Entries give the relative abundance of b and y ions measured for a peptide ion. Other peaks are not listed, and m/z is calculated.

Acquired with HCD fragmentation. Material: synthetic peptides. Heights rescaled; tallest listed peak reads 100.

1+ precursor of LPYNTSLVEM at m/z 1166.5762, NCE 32
211.144, 62 b2
279.101, 8 y2
374.207, 38 b3
378.169, 4 y3
488.250, 75 b4
589.298, 50 b5
676.330, 100 b6
789.414, 33 b7
888.483, 23 b8
1017.525, 10 b9

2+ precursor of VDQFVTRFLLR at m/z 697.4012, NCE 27
175.119, 10 y1
343.161, 2 b3
490.230, 2 b4
548.355, 1 y4
590.353, 100 y9^2
1106.599, 1 b9
1219.683, 5 b10

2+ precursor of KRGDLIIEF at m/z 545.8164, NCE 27
166.086, 28 y1
285.203, 1 b2
295.129, 20 y2
342.214, 18 b6^2
398.756, 29 b7^2
408.213, 9 y3
457.252, 6 b4
463.277, 75 b8^2
570.336, 9 b5
683.420, 82 b6
796.504, 100 b7
925.547, 32 b8

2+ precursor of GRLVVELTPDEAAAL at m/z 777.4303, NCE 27
132.102, 15 y1
203.139, 37 y2
274.176, 8 y3
327.214, 1 b3
345.213, 4 y4
426.282, 8 b4
434.766, 6 b8^2
525.351, 18 b5
540.806, 4 b10^2
605.327, 41 b11^2
640.846, 79 b12^2
654.393, 17 b6
676.364, 51 b13^2
686.336, 30 y7
711.883, 21 b14^2
767.477, 38 b7
787.383, 9 y8
868.525, 100 b8
1080.605, 11 b10
1209.647, 15 b11
1280.684, 24 b12
1351.722, 27 b13
1422.759, 4 b14

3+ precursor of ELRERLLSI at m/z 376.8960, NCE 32
132.102, 46 y1
219.134, 16 y2
342.693, 100 b5^2
399.235, 37 b3
443.777, 4 y7^2
455.777, 43 b7^2
499.293, 59 b8^2
528.278, 5 b4
797.463, 4 b6
910.547, 4 b7

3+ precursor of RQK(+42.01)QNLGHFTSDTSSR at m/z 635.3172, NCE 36
175.119, 8 y1
228.140, 1 b3^2
262.151, 3 y2
285.167, 2 b2
292.169, 3 b4^2
349.183, 15 y3
405.733, 6 b6^2
434.243, 1 b7^2
450.231, 39 y4
455.272, 7 b3
502.773, 36 b8^2
519.236, 14 y9^2
547.747, 3 y10^2
565.258, 7 y5
576.307, 7 b9^2
583.331, 11 b4
626.831, 3 b10^2
652.290, 28 y6
697.374, 35 b5
727.860, 7 b12^2
753.337, 76 y7
778.384, 1 b13^2
810.458, 22 b6
867.480, 100 b7
900.406, 76 y8
1004.538, 8 b8
1037.465, 9 y9
1094.486, 14 y10

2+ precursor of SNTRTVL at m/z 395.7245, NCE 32
132.102, 91 y1
202.082, 22 b2
459.231, 16 b4
488.319, 12 y4
560.279, 37 b5
589.367, 100 y5
659.347, 25 b6
703.410, 22 y6

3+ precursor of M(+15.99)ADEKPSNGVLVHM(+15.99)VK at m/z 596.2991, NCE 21
147.113, 7 y1
219.080, 20 b2
246.181, 2 y2
265.641, 2 y4^2
315.176, 15 y5^2
334.107, 7 b3
371.718, 51 y6^2
393.217, 10 y3
421.252, 2 y7^2
445.190, 2 b8^2
449.763, 10 y8^2
463.149, 10 b4
473.700, 39 b9^2
523.235, 83 b10^2
530.276, 46 y4
579.777, 66 b11^2
598.826, 34 y11^2
629.344, 63 y5
662.874, 15 y12^2
697.840, 12 b13^2
727.395, 27 y13^2
742.428, 100 y6
771.358, 7 b14^2
784.909, 56 y14^2
820.427, 20 y15^2
820.892, 29 b15^2
841.496, 5 y7
889.372, 5 b8
898.518, 7 y8
946.393, 20 b9
1045.462, 20 b10
1158.546, 7 b11

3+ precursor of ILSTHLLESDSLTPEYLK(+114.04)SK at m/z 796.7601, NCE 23
147.113, 10 y1
227.175, 4 b2
454.266, 3 b8^2
476.283, 6 y3
489.766, 53 y7^2
540.290, 19 y8^2
552.314, 3 b5
555.295, 5 b10^2
598.812, 13 b11^2
640.348, 8 y10^2
655.354, 5 b12^2
697.862, 8 y11^2
705.877, 29 b13^2
752.430, 9 y5
862.441, 6 y14^2
881.473, 6 y6
907.525, 6 b8
978.525, 100 y7
1079.573, 19 y8
1109.584, 11 b10
1196.616, 16 b11
1309.700, 9 b12
1410.747, 10 b13

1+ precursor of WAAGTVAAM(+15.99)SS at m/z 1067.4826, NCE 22
482.192, 41 y5
581.260, 42 y6
586.298, 78 b6
657.336, 78 b7
728.373, 68 b8
739.329, 27 y8
810.366, 95 y9
875.408, 85 b9
962.440, 100 b10

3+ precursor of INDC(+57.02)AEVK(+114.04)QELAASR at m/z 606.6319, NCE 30
175.119, 15 y1
228.134, 34 b2
262.151, 20 y2
333.188, 40 y3
343.161, 20 b3
387.709, 5 y7^2
404.225, 95 y4
503.192, 4 b4
508.778, 41 y8^2
517.309, 81 y5
522.743, 5 b8^2
558.312, 22 y9^2
574.229, 4 b5
622.833, 3 y10^2
646.352, 87 y6
658.352, 16 y11^2
703.272, 12 b6
738.367, 27 y12^2
743.354, 4 b12^2
774.410, 100 y7
795.881, 52 y13^2
802.340, 12 b7
852.902, 48 y14^2
1016.548, 45 y8
1044.478, 4 b8
1115.617, 23 y9
1244.659, 14 y10
1315.696, 9 y11